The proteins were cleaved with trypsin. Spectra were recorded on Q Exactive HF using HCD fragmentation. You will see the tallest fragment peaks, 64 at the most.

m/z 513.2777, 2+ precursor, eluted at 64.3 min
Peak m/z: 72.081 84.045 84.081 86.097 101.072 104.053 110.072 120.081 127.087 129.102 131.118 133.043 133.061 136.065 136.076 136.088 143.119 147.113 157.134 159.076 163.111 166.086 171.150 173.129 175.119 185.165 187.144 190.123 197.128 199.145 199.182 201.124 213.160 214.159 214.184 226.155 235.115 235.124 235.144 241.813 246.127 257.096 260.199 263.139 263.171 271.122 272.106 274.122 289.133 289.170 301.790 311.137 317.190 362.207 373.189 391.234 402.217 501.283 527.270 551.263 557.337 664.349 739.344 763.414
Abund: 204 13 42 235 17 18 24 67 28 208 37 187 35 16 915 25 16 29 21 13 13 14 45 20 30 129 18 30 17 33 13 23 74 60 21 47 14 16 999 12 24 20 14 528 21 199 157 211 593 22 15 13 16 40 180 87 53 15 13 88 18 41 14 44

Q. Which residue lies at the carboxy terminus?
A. That is phenylalanine (F).

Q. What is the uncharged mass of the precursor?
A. Using (m/z − 1.00728) × 2, the mass is 1024.541 Da.

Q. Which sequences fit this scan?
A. YVVIC[Carbamidomethyl]KPF, 98%

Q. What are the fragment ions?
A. 72.081 [immonium V], 84.081 [immonium K-NH3], 86.097 [immonium L/I], 120.081 [immonium F], 133.043 [immonium C(cam)], 136.076 [immonium Y], 166.086 [y1+], 171.150 [int. VV-CO], 185.165 [int. VI-CO], 199.145 [int. VV], 213.160 [int. VI], 226.155 [int. KP], 235.144 [a2+], 246.127 [int. IC[Carbamidomethyl]-CO], 263.139 [b2+], 274.122 [int. IC[Carbamidomethyl]], 289.133 [int. C[Carbamidomethyl]K], 362.207 [b3+], 373.189 [int. VIC[Carbamidomethyl]], 391.234 [y3+], 402.217 [int. IC[Carbamidomethyl]K], 501.283 [int. VIC[Carbamidomethyl]K], 551.263 [y4+], 664.349 [y5+], 763.414 [b6+]